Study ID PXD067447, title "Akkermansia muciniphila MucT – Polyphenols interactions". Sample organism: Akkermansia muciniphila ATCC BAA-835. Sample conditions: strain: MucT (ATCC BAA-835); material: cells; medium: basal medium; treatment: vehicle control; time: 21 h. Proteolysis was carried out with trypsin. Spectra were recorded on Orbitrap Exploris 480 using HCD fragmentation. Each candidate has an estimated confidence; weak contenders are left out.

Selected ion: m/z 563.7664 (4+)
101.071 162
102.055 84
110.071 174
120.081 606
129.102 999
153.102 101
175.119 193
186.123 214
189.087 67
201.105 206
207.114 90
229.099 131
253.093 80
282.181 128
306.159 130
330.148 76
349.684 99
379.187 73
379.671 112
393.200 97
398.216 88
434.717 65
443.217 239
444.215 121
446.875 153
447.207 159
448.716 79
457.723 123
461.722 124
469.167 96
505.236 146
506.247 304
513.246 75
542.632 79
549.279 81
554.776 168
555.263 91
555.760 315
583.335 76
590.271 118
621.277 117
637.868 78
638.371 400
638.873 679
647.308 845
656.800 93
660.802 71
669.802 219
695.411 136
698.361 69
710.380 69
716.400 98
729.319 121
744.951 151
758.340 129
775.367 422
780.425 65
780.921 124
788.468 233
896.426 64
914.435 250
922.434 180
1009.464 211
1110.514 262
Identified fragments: 175.119 -> y1, 306.159 -> y2, 443.217 -> y3, 647.308 -> y5, 775.367 -> y6, 922.434 -> y7, 461.722 -> y7++, 1009.464 -> y8, 505.236 -> y8++, 1110.514 -> y9, 555.760 -> y9++, 621.277 -> y10++, 669.802 -> y11++, 446.875 -> y11+++, 186.123 -> b2, 583.335 -> b5, 698.361 -> b6, 349.684 -> b6++, 393.200 -> b7++, 914.435 -> b8, 457.723 -> b8++, 506.247 -> b9++, 758.340 -> y6-NH3, 379.671 -> y6-NH3++, 660.802 -> y11-H2O++, 282.181 -> b3-NH3, 896.426 -> b8-H2O, 448.716 -> b8-H2O++, 656.800 -> b12-H2O++, 189.087 -> int. TS, 201.105 -> int. PM-CO, 229.099 -> int. PM, 253.093 -> int. HD, 330.148 -> int. PMT, 398.216 -> int. LFH, 469.167 -> int. HDSE, 513.246 -> int. LFHD, 101.071 -> imm(Q), 102.055 -> imm(E), 110.071 -> imm(H), 120.081 -> imm(F), 447.207 -> y11+++ 13C
Call: GKLFHDSEPMTSFQGFHMR - near certain, 98%
Modified residues: none; Formula: C100H146N28O28S2; Precursor error: +2.8 ppm; Intensity explained: 64%; Cleavages seen: 14 of 18; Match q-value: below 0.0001; Protein match: Uncharacterized protein (Amuc_2133, B2UPR4); Position in protein: 253-271; Taxon: Akkermansia muciniphila; Observed mass: 2251.036 Da